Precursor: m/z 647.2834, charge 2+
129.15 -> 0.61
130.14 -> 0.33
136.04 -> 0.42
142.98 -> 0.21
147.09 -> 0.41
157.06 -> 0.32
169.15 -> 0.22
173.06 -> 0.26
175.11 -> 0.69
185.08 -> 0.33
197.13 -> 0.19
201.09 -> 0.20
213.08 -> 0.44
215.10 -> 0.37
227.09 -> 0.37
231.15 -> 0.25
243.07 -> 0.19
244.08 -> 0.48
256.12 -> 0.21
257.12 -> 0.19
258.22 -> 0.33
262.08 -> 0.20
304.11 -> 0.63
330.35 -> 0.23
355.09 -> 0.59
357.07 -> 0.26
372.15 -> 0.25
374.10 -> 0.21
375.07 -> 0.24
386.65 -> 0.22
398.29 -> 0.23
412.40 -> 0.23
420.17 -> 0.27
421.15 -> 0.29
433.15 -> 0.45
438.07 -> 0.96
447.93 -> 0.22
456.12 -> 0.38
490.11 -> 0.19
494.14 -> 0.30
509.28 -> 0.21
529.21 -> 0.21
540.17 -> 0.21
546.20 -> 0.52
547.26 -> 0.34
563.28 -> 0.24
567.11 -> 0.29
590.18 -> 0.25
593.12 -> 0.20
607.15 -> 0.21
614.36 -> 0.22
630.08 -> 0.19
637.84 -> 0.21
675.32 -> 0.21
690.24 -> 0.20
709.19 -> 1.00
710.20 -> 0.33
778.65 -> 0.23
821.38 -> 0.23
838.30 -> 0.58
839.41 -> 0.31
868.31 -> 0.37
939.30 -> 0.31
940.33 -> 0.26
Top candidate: (-h2o)-EDQTEYLEER (prob. 0.99)
Elemental formula: C54H80N14O23; Monoisotopic mass: 1292.5521 Da; Precursor error: +0.1 ppm; Matched intensity: 40%; Measured neutral mass: 1292.552 Da; Order not shown by the fragments: E1-D2
Ions assigned:
mz,ion
136.04,imm. Y
157.06,y1-H2O
175.11,y1
227.09,b2
304.11,y2
355.09,b3
433.15,y3
438.07,b4-H2O
456.12,b4
529.21,y4-NH3
546.20,y4
567.11,b5-H2O
709.19,y5
710.20,y5 13C
838.30,y6
839.41,y6 13C
939.30,y7

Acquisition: Derived from Rattus norvegicus. Experimental condition: strain: Sprague Dawley; material: ventral tegmental area tissue; extract: RIPA lysate, SDS-PAGE in-gel trypsin digest. Note that the instrument was Orbitrap Fusion Lumos. Fragment m/z values are accurate only to about 0.5.